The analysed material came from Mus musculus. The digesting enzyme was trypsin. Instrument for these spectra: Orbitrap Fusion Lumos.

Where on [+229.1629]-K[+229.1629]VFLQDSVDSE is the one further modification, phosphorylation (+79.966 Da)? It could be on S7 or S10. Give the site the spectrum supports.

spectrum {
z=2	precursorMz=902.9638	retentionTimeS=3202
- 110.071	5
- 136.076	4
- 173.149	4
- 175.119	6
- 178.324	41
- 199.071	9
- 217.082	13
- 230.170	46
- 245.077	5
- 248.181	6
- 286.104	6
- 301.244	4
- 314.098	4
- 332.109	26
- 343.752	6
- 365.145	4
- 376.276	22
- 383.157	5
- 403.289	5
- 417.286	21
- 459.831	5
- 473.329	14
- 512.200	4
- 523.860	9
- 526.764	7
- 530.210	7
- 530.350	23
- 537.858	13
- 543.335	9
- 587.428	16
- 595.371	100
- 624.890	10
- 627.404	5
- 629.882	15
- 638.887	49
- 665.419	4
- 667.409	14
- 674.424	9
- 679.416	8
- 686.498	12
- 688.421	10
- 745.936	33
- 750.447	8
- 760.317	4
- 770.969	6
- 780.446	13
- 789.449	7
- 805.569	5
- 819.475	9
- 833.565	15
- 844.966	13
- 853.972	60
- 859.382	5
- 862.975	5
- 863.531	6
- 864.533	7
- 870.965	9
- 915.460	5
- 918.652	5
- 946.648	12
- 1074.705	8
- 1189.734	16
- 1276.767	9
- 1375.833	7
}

S10 accounts for b7²⁺ at 638.887, b8²⁺ at 688.421 and b9²⁺ at 745.936, which S7 cannot do. The position is S10, as in [+229.1629]-K[+229.1629]VFLQDSVDS[+79.9663]E.

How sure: 99%
Interpreted peaks: b1 +[+229.1629]-K[+229.1629] (587.43) | b2 +V (686.50) | b3 +F (833.57) | b4 +L (946.65) | b5 +Q (1074.71) | b5²⁺ (537.86) | b6 +D (1189.73) | b6²⁺ (595.37) | b7 +S (1276.77) | b7²⁺ (638.89) | b8 +V (1375.83) | b8²⁺ (688.42) | b9²⁺ +D (745.94) | y2-H3PO4 (217.08) | y3-H3PO4 (332.11) | b7-H2O²⁺ (629.88) | b8-H2O²⁺ (679.42) | b10-H3PO4²⁺ (780.45) | a3 (805.57) | a4 (918.65) | prec-H3PO4²⁺ (853.97) | cleaved tag (230.17)